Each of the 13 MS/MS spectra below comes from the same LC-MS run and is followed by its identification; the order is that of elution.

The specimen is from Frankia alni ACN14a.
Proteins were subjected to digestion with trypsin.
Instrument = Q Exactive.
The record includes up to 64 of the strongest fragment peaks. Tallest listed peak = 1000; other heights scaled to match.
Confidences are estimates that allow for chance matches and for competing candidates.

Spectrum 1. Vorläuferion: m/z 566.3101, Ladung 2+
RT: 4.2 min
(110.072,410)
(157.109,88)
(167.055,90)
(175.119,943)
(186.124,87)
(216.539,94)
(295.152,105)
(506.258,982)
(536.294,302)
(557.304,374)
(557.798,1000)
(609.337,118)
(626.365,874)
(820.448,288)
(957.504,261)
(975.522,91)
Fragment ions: 110.07 is immonium H, 157.11 is y1-H2O, 175.12 is y1, 295.15 is y2-NH3, 506.26 is y4, 557.30 is p-H2O++, 557.80 is p-NH3++, 609.34 is b6-NH3, 626.37 is b6, 820.45 is b8, 957.50 is b9, 975.52 is y9
Top hit: RAVIADGHHR [90%]
Monoisotopic mass: 1130.6057 Da | Bonds covered: 4 of 9

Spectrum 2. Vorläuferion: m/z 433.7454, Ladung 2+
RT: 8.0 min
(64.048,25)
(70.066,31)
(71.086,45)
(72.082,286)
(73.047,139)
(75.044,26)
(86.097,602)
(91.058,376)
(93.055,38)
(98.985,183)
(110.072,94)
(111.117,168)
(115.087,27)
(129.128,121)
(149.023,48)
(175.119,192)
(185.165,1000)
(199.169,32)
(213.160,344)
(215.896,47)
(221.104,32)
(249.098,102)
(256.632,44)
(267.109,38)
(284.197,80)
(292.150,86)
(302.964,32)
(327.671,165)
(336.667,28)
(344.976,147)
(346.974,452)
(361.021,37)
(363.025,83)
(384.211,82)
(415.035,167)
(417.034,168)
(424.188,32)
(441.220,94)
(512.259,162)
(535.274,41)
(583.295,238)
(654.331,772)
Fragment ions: 72.08 is immonium V, 86.10 is immonium L/I, 110.07 is immonium H, 175.12 is y1, 185.17 is a2, 213.16 is b2, 249.10 is internal HE-H2O, 256.63 is y4++, 267.11 is internal HE, 284.20 is b3, 292.15 is y5++, 327.67 is y6++, 384.21 is y7++, 424.19 is y3-NH3, 441.22 is y3, 512.26 is y4, 583.30 is y5, 654.33 is y6
Top hit: VIAAAHER [99%]
Monoisotopic mass: 865.4770 Da | Bonds covered: 6 of 7

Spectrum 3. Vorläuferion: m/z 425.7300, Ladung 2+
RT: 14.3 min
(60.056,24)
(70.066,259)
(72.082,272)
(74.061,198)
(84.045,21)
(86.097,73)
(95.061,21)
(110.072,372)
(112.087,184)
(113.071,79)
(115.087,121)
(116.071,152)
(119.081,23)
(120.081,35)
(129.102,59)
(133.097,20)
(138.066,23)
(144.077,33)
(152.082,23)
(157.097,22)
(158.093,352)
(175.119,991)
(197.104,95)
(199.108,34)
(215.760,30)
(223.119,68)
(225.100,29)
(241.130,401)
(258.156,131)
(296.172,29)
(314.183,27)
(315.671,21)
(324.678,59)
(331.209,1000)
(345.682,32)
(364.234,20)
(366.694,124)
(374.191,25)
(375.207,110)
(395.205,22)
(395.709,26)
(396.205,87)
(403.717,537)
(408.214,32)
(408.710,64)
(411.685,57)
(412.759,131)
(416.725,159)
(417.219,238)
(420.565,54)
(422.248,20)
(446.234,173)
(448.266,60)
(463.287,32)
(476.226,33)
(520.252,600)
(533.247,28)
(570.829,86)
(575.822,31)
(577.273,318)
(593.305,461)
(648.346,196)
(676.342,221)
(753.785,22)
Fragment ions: 72.08 is immonium V, 74.06 is a1, 112.09 is immonium R-NH3, 120.08 is immonium F, 129.10 is internal GV-CO, 157.10 is internal GV, 158.09 is y1-NH3, 175.12 is y1, 241.13 is b2-NH3, 258.16 is b2, 314.18 is y3-NH3, 331.21 is y3, 366.69 is y6-NH3++, 375.21 is y6++, 416.73 is p-H2O++, 417.22 is p-NH3++, 446.23 is y4, 476.23 is internal RFDG, 520.25 is b4, 577.27 is b5, 593.31 is y5, 648.35 is a6, 676.34 is b6
Top hit: TRFDGVR [99%]
Monoisotopic mass: 849.4457 Da | Bonds covered: 6 of 6

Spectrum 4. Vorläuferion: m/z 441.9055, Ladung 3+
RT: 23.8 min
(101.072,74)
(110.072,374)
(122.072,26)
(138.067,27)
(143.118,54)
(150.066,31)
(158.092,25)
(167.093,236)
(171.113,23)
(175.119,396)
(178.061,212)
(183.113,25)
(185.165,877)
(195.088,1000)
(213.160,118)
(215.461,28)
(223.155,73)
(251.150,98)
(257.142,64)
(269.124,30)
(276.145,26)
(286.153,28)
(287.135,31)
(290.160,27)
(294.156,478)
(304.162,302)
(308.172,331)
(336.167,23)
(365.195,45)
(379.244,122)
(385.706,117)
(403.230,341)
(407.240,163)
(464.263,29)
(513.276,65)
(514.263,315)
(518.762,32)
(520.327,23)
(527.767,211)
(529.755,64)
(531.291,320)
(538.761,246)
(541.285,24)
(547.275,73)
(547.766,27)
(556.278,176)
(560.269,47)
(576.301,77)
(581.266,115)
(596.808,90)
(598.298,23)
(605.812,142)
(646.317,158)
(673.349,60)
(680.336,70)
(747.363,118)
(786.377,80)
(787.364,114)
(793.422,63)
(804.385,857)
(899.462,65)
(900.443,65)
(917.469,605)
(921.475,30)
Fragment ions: 101.07 is immonium Q, 110.07 is immonium H, 143.12 is internal LG-CO, 158.09 is y1-NH3, 167.09 is internal GH-CO, 171.11 is internal LG, 175.12 is y1, 185.17 is a2, 195.09 is internal GH, 213.16 is b2, 223.16 is internal HL-CO, 251.15 is internal HL, 257.14 is y4-H2O++, 286.15 is y2-H2O, 287.14 is y2-NH3, 294.16 is internal VGH, 304.16 is y2, 308.17 is internal GHL, 365.20 is internal GHLG, 379.24 is a4, 403.23 is y3, 407.24 is b4, 513.28 is y4-H2O, 514.26 is y4-NH3, 518.76 is y9-H2O++, 520.33 is b5, 527.77 is y9++, 531.29 is y4, 547.28 is y10-H2O++, 547.77 is y10-NH3++, 556.28 is y10++, 596.81 is y11-H2O++, 605.81 is y11++, 646.32 is y5, 747.36 is y6, 786.38 is y7-H2O, 787.36 is y7-NH3, 793.42 is b8, 804.39 is y7, 899.46 is y8-H2O, 900.44 is y8-NH3, 917.47 is y8, 921.48 is b9
Top hit: LVGHLGTDQVER [99%]
Monoisotopic mass: 1322.6943 Da | Bonds covered: 11 of 11

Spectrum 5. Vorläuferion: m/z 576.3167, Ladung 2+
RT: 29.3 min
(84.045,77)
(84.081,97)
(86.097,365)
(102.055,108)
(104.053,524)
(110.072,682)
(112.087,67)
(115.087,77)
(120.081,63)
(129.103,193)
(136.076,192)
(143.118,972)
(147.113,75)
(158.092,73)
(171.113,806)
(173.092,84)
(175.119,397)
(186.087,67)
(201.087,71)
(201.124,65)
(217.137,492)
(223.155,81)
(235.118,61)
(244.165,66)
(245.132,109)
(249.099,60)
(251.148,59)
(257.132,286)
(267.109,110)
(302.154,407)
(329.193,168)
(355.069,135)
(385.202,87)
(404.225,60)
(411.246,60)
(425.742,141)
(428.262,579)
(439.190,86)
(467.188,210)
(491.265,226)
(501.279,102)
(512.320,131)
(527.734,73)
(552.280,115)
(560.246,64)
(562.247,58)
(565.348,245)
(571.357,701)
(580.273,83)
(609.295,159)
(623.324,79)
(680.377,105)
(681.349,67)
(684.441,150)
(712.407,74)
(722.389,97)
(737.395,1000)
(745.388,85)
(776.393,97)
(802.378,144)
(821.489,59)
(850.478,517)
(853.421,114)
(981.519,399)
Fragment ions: 84.08 is immonium K-NH3, 86.10 is immonium L/I, 104.05 is immonium M, 112.09 is immonium R-NH3, 129.10 is y1-H2O, 136.08 is immonium Y, 143.12 is a2, 147.11 is y1, 171.11 is b2, 217.14 is internal MI-CO, 245.13 is internal MI, 302.15 is b3, 425.74 is y7++, 491.27 is y8++, 565.35 is y4, 680.38 is y5, 737.40 is y6, 850.48 is y7, 981.52 is y8
Top hit: AVMIGDVYRK [99%]
Monoisotopic mass: 1150.6169 Da | Bonds covered: 6 of 9

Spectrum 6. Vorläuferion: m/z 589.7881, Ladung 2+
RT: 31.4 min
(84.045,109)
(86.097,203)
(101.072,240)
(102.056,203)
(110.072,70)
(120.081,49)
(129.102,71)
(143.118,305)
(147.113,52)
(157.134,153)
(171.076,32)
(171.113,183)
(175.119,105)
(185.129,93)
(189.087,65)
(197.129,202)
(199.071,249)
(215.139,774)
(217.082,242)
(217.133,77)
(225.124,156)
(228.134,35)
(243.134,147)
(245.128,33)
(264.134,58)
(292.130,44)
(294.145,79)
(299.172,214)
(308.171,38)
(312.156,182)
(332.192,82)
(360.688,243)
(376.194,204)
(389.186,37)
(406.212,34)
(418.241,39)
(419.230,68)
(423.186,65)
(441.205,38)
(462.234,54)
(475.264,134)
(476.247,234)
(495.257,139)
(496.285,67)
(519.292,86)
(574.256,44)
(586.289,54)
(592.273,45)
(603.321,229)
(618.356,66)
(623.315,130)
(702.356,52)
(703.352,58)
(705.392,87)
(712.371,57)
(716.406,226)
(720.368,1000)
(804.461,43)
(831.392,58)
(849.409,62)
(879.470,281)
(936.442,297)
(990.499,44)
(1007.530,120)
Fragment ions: 84.05 is immonium E-H2O, 86.10 is immonium L/I, 101.07 is immonium Q, 102.06 is a1, 120.08 is immonium F, 129.10 is y1-H2O, 147.11 is y1, 189.09 is internal SE-CO, 199.07 is internal SE-H2O, 215.14 is a2, 217.08 is internal SE, 217.13 is internal PF-CO, 225.12 is b2-H2O, 243.13 is b2, 245.13 is internal PF, 292.13 is internal FGS, 332.19 is y3, 360.69 is y7++, 389.19 is internal PFGS, 419.23 is y4, 476.25 is y5, 623.32 is y6, 702.36 is y7-H2O, 720.37 is y7, 849.41 is y8, 936.44 is y9
Top hit: ELSEPFGSGQK [99%]
Monoisotopic mass: 1177.5615 Da | Bonds covered: 8 of 10
Another precursor seems to contribute: ALVAHPGPAM[+15.9949]VSVTGSVR (3+, m/z 588.99): 175.12 is y1, 185.13 is b2, 418.24 is y4, 519.29 is y5, 618.36 is y6, 705.39 is y7, 804.46 is y8

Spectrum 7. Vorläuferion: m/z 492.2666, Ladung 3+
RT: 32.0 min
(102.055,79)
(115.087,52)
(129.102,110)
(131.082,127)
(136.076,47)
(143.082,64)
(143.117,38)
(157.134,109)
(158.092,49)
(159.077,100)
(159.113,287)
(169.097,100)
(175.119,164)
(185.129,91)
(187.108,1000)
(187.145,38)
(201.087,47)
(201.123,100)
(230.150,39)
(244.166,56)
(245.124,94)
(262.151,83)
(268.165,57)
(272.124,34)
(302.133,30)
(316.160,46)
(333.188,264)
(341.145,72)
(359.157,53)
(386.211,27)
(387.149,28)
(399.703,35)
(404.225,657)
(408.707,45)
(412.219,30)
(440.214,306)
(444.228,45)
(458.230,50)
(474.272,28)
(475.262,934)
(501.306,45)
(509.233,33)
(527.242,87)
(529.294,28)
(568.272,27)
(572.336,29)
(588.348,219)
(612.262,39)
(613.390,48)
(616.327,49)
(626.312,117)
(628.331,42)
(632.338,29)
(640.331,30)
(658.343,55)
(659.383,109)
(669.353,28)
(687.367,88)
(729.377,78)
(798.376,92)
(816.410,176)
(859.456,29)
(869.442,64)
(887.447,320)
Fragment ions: 102.06 is immonium E, 115.09 is internal AA-CO, 131.08 is a2, 143.08 is internal AA, 157.13 is internal AL-CO, 158.09 is y1-NH3, 159.08 is b2, 175.12 is y1, 185.13 is internal AL, 201.09 is internal AE, 230.15 is internal TK, 245.12 is y2-NH3, 262.15 is y2, 272.12 is internal AEA, 316.16 is y3-NH3, 333.19 is y3, 386.21 is y4-H2O, 387.15 is internal DAEA, 399.70 is b8-H2O++, 404.23 is y4, 408.71 is b8++, 444.23 is b9++, 475.26 is y5, 501.31 is b5, 588.35 is y6, 616.33 is b6, 659.38 is y7, 669.35 is b7-H2O, 687.37 is b7, 816.41 is b8, 859.46 is y9, 869.44 is b9-H2O, 887.45 is b9
Top hit: SATKIDAEALAAASR [99%]
Monoisotopic mass: 1473.7787 Da | Bonds covered: 11 of 14

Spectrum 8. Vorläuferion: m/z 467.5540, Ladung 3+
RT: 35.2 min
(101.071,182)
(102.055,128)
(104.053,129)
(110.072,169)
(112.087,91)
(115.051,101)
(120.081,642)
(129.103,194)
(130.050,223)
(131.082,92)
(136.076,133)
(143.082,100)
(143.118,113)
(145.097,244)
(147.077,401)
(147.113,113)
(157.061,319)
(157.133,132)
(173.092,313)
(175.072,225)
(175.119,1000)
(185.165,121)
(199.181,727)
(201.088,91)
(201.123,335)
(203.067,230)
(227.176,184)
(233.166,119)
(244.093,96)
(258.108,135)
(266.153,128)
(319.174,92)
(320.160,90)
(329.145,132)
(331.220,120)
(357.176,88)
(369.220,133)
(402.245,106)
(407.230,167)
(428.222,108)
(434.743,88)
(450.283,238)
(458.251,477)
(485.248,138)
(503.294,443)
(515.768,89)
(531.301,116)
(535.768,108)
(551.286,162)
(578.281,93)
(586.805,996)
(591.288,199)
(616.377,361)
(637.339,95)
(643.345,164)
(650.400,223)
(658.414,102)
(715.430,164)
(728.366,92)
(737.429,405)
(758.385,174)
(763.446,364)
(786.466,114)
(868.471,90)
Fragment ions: 101.07 is immonium Q, 104.05 is immonium M, 112.09 is immonium R-NH3, 120.08 is immonium F, 175.07 is a2, 175.12 is y1, 203.07 is b2, 369.22 is y6++, 434.74 is y7++, 450.28 is y3, 535.77 is y9++, 591.29 is y10-NH3++, 650.40 is y5, 737.43 is y6, 868.47 is y7
Top hit: SDQDSMSSIFKR [99%]
Monoisotopic mass: 1399.6402 Da | Bonds covered: 7 of 11
Another precursor seems to contribute: TAFITGVAR (2+, m/z 468.27): 173.09 is b2, 320.16 is b3, 402.25 is y4, 503.29 is y5, 616.38 is y6, 763.45 is y7

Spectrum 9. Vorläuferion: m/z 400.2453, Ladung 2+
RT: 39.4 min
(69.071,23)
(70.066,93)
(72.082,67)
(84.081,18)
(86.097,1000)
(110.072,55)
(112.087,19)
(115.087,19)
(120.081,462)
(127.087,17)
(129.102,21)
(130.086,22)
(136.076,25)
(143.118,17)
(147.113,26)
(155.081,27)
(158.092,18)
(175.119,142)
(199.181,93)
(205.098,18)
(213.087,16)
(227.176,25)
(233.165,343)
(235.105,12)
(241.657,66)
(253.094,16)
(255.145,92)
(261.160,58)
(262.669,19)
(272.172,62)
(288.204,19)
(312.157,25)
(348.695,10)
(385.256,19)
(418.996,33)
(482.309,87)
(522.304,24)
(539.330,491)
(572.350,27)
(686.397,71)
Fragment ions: 70.07 is immonium P, 86.10 is immonium L/I, 112.09 is immonium R-NH3, 120.08 is immonium F, 127.09 is internal GP-CO, 155.08 is internal GP, 158.09 is y1-NH3, 175.12 is y1, 205.10 is internal FG, 233.17 is a2, 241.66 is y4++, 255.15 is y2-NH3, 261.16 is b2, 272.17 is y2, 385.26 is y3, 482.31 is y4, 522.30 is y5-NH3, 539.33 is y5, 686.40 is y6
Top hit: IFGPLPR [99%]
Monoisotopic mass: 798.4752 Da | Bonds covered: 6 of 6

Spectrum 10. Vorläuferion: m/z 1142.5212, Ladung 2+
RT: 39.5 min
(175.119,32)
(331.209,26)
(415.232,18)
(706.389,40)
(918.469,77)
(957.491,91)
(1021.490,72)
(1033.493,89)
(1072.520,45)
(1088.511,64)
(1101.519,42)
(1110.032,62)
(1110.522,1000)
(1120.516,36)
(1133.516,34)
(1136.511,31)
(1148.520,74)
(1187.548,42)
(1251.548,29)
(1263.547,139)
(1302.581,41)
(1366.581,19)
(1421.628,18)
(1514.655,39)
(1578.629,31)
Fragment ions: 175.12 is y1, 706.39 is b6, 918.47 is b8, 957.49 is y9-CH4SO, 1021.49 is y9, 1033.49 is b9, 1072.52 is y10-CH4SO, 1110.52 is p-CH4SO++, 1133.52 is p-H2O++, 1136.51 is y10, 1148.52 is b10, 1187.55 is y11-CH4SO, 1251.55 is y11, 1263.55 is b11, 1366.58 is y12, 1514.66 is y14-CH4SO, 1578.63 is y14
Top hit: TAYTLRPDDDDWGQAGTM[+15.9949]VR [90%]
Monoisotopic mass: 2283.0226 Da | Bonds covered: 6 of 19

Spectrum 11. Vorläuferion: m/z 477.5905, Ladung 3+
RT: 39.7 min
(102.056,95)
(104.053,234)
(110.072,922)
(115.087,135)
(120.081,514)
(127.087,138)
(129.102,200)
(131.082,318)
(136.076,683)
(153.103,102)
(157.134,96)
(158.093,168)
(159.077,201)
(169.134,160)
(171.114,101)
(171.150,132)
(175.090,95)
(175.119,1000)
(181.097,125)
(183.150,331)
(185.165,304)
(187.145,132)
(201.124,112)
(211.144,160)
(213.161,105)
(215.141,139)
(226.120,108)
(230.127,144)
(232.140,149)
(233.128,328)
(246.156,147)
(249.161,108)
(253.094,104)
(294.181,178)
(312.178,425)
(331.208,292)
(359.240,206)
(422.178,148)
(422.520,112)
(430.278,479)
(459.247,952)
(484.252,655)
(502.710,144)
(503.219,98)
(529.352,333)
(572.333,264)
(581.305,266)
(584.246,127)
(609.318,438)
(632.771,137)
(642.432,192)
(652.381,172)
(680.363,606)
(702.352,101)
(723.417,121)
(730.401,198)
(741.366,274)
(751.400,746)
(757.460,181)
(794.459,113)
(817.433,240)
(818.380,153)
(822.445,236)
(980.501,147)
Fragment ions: 102.06 is immonium E, 104.05 is immonium M, 120.08 is immonium F, 158.09 is y1-NH3, 175.12 is y1, 232.14 is y2, 331.21 is y3, 484.25 is b4, 581.31 is b5, 609.32 is y5, 652.38 is a6, 680.36 is b6, 723.42 is a7, 751.40 is b7, 822.45 is b8
Top hit: RPTEPVAAMFVGR [99%]
Monoisotopic mass: 1429.7500 Da | Bonds covered: 8 of 12

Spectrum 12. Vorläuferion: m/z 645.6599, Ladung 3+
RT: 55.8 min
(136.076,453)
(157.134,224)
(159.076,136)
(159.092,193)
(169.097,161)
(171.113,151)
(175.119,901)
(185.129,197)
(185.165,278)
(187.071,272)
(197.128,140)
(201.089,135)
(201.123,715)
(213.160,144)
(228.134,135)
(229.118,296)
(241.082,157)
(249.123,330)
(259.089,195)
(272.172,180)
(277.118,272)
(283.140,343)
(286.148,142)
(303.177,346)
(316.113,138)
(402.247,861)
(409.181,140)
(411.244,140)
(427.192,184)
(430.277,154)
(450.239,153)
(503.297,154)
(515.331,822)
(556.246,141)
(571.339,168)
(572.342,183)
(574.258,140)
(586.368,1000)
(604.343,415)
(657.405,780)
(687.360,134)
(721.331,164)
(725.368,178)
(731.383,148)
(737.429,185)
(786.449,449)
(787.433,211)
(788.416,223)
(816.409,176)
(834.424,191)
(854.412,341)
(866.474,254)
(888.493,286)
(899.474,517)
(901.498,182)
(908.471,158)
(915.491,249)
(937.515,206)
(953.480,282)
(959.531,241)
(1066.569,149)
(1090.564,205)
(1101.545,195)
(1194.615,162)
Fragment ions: 175.12 is y1, 283.14 is internal PGQ, 286.15 is y2-NH3, 303.18 is y2, 316.11 is internal GEE, 402.25 is y3, 409.18 is b5-H2O, 427.19 is b5, 515.33 is y4, 556.25 is b6-H2O, 574.26 is b6, 586.37 is y5, 657.41 is y6, 721.33 is b7, 786.45 is y7, 816.41 is b8-H2O, 915.49 is y8, 1101.55 is y10
Top hit: SGPGQFFLGEEEAALVQR [99%]
Monoisotopic mass: 1933.9534 Da | Bonds covered: 12 of 17

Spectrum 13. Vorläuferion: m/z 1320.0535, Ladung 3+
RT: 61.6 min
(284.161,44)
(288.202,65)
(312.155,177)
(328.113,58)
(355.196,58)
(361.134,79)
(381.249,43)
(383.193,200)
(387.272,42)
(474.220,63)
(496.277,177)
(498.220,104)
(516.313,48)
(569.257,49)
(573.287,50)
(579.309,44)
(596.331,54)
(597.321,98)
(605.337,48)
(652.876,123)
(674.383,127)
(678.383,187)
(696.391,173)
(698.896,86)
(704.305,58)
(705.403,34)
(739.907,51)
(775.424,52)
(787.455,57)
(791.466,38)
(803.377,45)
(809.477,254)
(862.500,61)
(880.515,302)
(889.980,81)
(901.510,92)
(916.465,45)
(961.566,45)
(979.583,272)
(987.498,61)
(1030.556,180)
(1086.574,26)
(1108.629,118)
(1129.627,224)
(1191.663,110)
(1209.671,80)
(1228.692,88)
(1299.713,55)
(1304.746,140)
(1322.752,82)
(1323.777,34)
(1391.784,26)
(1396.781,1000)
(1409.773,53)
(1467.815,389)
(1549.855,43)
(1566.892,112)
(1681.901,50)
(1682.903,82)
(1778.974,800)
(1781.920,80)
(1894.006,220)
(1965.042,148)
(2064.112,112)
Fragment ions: 288.20 is y2, 312.16 is internal PDV, 328.11 is internal DPD, 355.20 is a4, 361.13 is internal SSAD, 381.25 is internal PGLL, 383.19 is b4, 387.27 is y3, 496.28 is b5, 516.31 is y4, 579.31 is b6-H2O, 597.32 is b6, 674.38 is y6, 678.38 is b7-H2O, 696.39 is b7, 698.90 is y13++, 775.42 is y15-NH3++, 787.46 is y7, 791.47 is b8-H2O, 809.48 is b8, 862.50 is b9-H2O, 880.52 is b9, 889.98 is y17++, 901.51 is y8, 961.57 is b10-H2O, 979.58 is b10, 1030.56 is y9, 1108.63 is b11, 1129.63 is y10, 1191.66 is b12-H2O, 1209.67 is b12, 1228.69 is y11, 1299.71 is y12, 1304.75 is b13-H2O, 1322.75 is b13, 1391.78 is b14-H2O, 1396.78 is y13, 1409.77 is b14, 1467.82 is y14, 1549.86 is b16-H2O, 1566.89 is y15, 1681.90 is y16, 1682.90 is b17, 1778.97 is y17, 1894.01 is y18, 1965.04 is y19, 2064.11 is y20
Top hit: DPGLLTVLAVETLSSADLVVADPDVAPAVVENLSAEVLR [99%]
Monoisotopic mass: 3957.1198 Da | Bonds covered: 30 of 38